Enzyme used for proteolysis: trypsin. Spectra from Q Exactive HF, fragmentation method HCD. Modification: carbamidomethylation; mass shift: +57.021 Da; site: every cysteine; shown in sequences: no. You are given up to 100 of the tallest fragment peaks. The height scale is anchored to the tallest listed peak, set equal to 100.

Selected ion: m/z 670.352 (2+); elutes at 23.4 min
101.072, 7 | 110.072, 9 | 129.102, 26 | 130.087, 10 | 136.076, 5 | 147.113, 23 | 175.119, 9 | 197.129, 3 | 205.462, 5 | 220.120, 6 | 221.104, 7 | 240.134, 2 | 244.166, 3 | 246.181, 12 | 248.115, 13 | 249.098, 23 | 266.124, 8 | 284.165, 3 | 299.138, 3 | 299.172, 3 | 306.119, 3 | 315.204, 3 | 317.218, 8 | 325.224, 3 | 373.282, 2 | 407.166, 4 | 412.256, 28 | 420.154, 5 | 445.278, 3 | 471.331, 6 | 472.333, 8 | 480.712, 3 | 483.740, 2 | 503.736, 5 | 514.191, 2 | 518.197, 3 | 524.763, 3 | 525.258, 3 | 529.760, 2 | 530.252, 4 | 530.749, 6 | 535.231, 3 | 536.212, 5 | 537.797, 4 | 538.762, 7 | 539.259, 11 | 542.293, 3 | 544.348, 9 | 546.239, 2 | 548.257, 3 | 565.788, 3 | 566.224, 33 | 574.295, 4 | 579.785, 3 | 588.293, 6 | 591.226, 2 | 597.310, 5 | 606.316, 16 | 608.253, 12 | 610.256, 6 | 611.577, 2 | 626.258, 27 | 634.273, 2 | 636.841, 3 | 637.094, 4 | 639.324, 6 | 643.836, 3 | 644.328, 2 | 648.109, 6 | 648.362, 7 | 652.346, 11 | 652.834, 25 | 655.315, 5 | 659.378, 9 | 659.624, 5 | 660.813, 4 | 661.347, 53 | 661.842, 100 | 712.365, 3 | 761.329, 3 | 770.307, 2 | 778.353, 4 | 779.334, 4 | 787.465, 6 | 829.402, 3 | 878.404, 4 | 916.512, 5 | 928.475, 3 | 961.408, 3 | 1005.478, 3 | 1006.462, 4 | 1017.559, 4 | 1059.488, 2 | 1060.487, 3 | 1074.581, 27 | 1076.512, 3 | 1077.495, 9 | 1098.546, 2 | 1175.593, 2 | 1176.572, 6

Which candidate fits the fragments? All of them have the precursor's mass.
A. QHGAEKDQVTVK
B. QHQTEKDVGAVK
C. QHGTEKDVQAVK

C, which is QHGTEKDVQAVK. The matched b and y ions number 8 for A, 9 for B and 14 for C.

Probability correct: 99%
Peak identities: a1 at 101.072, immonium H at 110.072, y1-H2O at 129.102, y1-NH3 at 130.087, y1 at 147.113, y2 at 246.181, b2-H2O at 248.115, b2-NH3 at 249.098, b2 at 266.124, internal VQA at 299.172, b3-NH3 at 306.119, y3 at 317.218, b4-NH3 at 407.166, y4 at 445.278, b9-NH3++ at 503.736, b5-H2O at 535.231, b5-NH3 at 536.212, y10++ at 537.797, b10-H2O++ at 538.762, b10-NH3++ at 539.259, y5 at 544.348, b11-H2O++ at 588.293, b11++ at 597.310, y11++ at 606.316, y6 at 659.378, precursor-H2O++ at 661.347, precursor-NH3++ at 661.842, b7-H2O at 778.353, b7-NH3 at 779.334, y7 at 787.465, b8-NH3 at 878.404, y8 at 916.512, b9-H2O at 1005.478, b9-NH3 at 1006.462, y9 at 1017.559, y10 at 1074.581, b10-H2O at 1076.512, b10-NH3 at 1077.495, b11-H2O at 1175.593, b11-NH3 at 1176.572